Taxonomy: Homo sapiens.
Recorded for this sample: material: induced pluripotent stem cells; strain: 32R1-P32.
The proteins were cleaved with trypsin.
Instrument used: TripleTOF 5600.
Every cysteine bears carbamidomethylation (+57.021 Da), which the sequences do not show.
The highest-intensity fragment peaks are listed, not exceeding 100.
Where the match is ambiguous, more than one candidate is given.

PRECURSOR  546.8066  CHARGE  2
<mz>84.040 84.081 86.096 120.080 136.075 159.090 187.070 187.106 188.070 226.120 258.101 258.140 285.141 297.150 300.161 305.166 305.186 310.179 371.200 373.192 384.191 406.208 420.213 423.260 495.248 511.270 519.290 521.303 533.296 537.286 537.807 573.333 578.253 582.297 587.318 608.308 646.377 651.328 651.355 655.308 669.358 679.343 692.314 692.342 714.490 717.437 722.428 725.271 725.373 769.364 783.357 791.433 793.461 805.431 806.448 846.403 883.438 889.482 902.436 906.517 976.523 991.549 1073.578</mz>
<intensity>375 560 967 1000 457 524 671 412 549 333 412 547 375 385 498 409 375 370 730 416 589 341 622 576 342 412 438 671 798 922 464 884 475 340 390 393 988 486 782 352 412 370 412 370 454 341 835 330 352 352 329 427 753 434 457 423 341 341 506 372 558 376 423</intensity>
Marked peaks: 84.081 imm K-NH3 | 86.096 imm L/I | 136.075 imm Y | 159.090 imm W | 187.070 b(2)+ | 300.161 b(3)+ | 310.179 y(2)+ | 423.260 y(3)+ | 537.807 p-H2O++ | 722.428 y(5)+ | 793.461 y(6)+
Putative IDs:
1. GELAWIIYK | 98%
Modifications: none; Elemental formula: C54H81N11O13; Share of listed intensity explained: 21%; Bonds covered: 5 of 8; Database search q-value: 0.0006; Order not shown by the fragments: G1-E2, W5-I6, Y8-K9